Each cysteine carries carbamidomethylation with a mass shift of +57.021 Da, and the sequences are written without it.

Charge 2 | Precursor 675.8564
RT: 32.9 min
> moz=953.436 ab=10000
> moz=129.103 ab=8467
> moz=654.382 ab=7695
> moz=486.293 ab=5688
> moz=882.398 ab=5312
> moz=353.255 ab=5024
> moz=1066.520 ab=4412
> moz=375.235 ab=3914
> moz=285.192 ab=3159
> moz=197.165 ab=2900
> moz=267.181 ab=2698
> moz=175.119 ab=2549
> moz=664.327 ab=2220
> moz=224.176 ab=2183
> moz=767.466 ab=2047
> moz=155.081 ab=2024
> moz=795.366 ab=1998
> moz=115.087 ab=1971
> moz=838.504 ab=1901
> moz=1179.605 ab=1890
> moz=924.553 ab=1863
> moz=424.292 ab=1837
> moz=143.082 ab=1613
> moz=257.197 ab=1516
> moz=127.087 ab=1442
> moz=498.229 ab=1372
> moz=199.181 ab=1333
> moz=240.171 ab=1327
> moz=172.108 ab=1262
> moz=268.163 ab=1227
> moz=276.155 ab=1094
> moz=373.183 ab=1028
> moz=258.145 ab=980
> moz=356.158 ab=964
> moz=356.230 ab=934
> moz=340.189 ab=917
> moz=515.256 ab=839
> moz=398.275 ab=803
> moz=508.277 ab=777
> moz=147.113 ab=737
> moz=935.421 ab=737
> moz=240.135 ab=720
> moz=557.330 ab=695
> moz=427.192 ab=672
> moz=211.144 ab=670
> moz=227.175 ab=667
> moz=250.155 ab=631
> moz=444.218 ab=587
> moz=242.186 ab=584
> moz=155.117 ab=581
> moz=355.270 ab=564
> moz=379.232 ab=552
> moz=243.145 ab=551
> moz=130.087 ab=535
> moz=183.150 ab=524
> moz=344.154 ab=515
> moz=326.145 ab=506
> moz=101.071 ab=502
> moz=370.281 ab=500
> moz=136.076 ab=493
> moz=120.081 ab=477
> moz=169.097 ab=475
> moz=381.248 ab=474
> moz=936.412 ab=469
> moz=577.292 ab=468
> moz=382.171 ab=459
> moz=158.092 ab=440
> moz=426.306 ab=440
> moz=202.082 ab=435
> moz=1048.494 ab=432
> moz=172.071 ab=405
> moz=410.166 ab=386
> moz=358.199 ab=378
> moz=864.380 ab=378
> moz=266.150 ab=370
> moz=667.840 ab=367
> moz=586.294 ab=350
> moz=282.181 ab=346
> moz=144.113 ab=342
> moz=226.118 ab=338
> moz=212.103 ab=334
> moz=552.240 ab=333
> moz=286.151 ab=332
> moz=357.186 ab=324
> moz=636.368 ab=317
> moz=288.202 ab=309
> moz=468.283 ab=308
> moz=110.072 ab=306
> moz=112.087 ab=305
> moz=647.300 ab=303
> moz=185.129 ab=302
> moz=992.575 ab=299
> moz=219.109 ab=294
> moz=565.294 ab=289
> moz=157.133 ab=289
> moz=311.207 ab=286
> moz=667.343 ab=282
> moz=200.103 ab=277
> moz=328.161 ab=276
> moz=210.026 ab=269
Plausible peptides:
  [Carbamyl]-KLIASMSSDSLR - 0.99
Modified residues: carbamylation on the N-terminus | Elemental formula: C55H99N17O20S | Precursor mass error: +0.7 ppm | Bonds covered: 10 of 11 | Protein: Coagulation factor XIII A chain (F13A1, P00488) | Location: 705-716 | Protein's organism: Homo sapiens | Order not shown by the fragments: S8-D9
Marked peaks: 953.436 y(9); 882.398 y(8); 1066.520 y(10); 375.235 y(3); 285.192 b(2); 267.181 b(2)-H2O; 175.119 y(1); 664.327 y(6); 795.366 y(7); 1179.605 y(11); 257.197 a(2); 172.108 b(1); 268.163 b(2)-NH3; 398.275 b(3); 935.421 y(9)-H2O; 370.281 a(3); 381.248 b(3)-NH3; 936.412 y(9)-NH3; 577.292 y(5); 158.092 y(1)-NH3; 864.380 y(8)-H2O; 667.840 precursor-NH3^2 M+1; 144.113 a(1); 288.202 y(2); 112.087 immonium R-NH3; 647.300 y(6)-NH3; 667.343 precursor-NH3^2

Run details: Biological source: Homo sapiens. Recorded for this sample: material: lung tissue; clinical group: lung squamous cell carcinoma tumor; method: label-free LC-MS/MS, Q Exactive, basic reversed-phase fractionation; fraction: bRPLC fraction 10. The protease here was trypsin. Fragmentation | HCD.